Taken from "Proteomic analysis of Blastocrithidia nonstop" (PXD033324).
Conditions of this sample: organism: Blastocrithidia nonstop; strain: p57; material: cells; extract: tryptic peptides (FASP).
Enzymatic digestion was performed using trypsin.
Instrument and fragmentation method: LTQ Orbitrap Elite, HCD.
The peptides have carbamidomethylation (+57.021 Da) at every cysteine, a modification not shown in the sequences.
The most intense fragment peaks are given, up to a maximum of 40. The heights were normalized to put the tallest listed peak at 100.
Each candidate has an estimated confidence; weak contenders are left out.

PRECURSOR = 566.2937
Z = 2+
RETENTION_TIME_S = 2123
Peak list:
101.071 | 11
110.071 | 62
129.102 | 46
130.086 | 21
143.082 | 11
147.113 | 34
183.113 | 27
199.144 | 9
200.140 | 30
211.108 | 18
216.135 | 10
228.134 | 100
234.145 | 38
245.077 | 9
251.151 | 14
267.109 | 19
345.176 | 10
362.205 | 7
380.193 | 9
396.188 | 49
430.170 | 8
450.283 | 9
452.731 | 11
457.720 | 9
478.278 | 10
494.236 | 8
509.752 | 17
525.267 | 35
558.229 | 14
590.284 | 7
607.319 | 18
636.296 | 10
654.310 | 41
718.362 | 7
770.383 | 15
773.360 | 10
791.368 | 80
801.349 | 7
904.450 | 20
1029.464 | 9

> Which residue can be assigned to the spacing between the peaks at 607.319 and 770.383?
With a residue mass of 163.063, tyrosine (Y) matches the gap of 163.064.

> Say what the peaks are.
147.113,y1 +K
234.145,y2 +S
362.205,y3 +Q
525.267,y4 +Y
654.310,y5 +E
791.368,y6 +H
396.188,y6 2+
904.450,y7 +I
452.731,y7 2+
509.752,y8 2+ +N
228.134,b2 +LN
478.278,b4 +IH
607.319,b5 +E
770.383,b6 +Y
129.102,y1-H2O
130.086,y1-NH3
216.135,y2-H2O
345.176,y3-NH3
636.296,y5-H2O
773.360,y6-H2O
211.108,b2-NH3
200.140,a2
450.283,a4
251.151,internal-IH
267.109,internal-HE
380.193,internal-IHE
430.170,internal-HEY
494.236,internal-NIHE
558.229,internal-HEYQ
101.071,imm(Q)
110.071,imm(H)

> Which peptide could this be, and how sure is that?
LNIHEYQSK
How sure: 99%

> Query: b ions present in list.
b2, b4, b5 and b6.

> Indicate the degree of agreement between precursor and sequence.
Computed m/z 566.2933, giving +0.7 ppm error.

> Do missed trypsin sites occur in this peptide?
No, none.